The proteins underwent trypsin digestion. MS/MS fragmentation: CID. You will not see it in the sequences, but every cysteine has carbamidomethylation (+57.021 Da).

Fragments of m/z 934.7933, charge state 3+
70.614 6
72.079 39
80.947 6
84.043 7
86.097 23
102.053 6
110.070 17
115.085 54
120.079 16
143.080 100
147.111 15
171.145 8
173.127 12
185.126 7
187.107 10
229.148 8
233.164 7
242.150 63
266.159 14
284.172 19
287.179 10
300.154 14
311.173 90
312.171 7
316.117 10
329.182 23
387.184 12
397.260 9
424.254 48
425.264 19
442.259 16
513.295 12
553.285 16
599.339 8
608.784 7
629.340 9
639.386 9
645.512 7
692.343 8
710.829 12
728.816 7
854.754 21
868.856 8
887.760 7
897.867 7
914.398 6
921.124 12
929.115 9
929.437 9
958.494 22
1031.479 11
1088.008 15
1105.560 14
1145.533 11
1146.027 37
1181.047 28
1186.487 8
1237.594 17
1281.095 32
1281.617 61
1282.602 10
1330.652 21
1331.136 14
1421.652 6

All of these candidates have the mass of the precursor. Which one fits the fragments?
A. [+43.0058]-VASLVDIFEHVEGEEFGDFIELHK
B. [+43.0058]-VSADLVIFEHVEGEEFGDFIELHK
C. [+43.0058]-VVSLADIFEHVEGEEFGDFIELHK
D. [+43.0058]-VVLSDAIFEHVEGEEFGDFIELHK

Which one? C, [+43.0058]-VVSLADIFEHVEGEEFGDFIELHK. Matching b and y ions: 14 for A, 12 for B, 20 for C and 16 for D.

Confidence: 85%
Assigned peaks:
| m/z | ion |
|---|---|
| 147.11 | y1 +K |
| 284.17 | y2 +H |
| 397.26 | y3 +L |
| 639.39 | y5 +IE |
| 958.49 | y8 +GDF |
| 1105.56 | y9 +F |
| 553.29 | y9²⁺ |
| 710.83 | y12²⁺ +GEE |
| 1031.48 | y17²⁺ |
| 1088.01 | y18²⁺ +I |
| 1145.53 | y19²⁺ +D |
| 1181.05 | y20²⁺ +A |
| 1237.59 | y21²⁺ +L |
| 1281.10 | y22²⁺ +S |
| 1330.65 | y23²⁺ +V |
| 143.08 | b1 +[+43.0058]-V |
| 242.15 | b2 +V |
| 329.18 | b3 +S |
| 442.26 | b4 +L |
| 513.30 | b5 +A |
| 266.16 | y2-H2O |
| 311.17 | b3-H2O |
| 424.25 | b4-H2O |
| 115.09 | a1 |
| 929.12 | p-NH3³⁺ |
| 185.13 | LA internal |
| 187.11 | VS internal |
| 300.15 | LAD internal |
| 387.18 | SLAD internal |
| 72.08 | V immonium |
| 84.04 | E-H2O immonium |
| 86.10 | L/I immonium |
| 110.07 | H immonium |
| 120.08 | F immonium |